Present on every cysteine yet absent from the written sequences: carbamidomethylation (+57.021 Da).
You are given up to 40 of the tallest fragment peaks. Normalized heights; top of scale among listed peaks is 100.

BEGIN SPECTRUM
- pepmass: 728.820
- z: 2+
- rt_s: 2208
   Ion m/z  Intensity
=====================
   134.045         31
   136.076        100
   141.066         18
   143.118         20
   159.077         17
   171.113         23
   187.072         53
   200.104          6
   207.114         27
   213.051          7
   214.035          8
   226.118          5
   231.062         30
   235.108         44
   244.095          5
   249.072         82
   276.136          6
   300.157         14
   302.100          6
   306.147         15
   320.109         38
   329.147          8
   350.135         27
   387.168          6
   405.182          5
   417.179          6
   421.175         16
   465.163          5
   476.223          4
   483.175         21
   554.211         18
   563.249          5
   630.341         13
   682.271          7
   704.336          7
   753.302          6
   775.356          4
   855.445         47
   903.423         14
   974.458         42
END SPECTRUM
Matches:
* AVEFQEAQAYADD (prob. 90%)
Mods: none
Elemental formula: C63H89N15O25
Calculated mass: 1455.6154 Da
Explained intensity: 84%
Bonds covered: 9 of 12
From protein: Ras-related protein Rab-5C (RAB5C, P51148)
Position in protein: 143-155
Taxon: Homo sapiens
Order not fixed by the main ion series: A1-V2, F4-E6
Fragment assignments:
* 134.045 = y(1)
* 249.072 = y(2)
* 320.109 = y(3)
* 483.175 = y(4)
* 554.211 = y(5)
* 682.271 = y(6)
* 753.302 = y(7)
* 171.113 = b(2)
* 300.157 = b(3)
* 704.336 = b(6)
* 775.356 = b(7)
* 903.423 = b(8)
* 974.458 = b(9)
* 231.062 = y(2)-H2O
* 302.100 = y(3)-H2O
* 465.163 = y(4)-H2O
* 143.118 = a(2)
* 159.077 = int. AD-CO
* 187.072 = int. AD
* 200.104 = int. AQ
* 207.114 = int. AY-CO
* 235.108 = int. AY
* 276.136 = int. FQ
* 306.147 = int. AYA
* 329.147 = int. QEA
* 350.135 = int. YAD
* 421.175 = int. AYAD
* 136.076 = Imm-Y

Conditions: Sample species: Homo sapiens. Spectra were acquired by HCD fragmentation.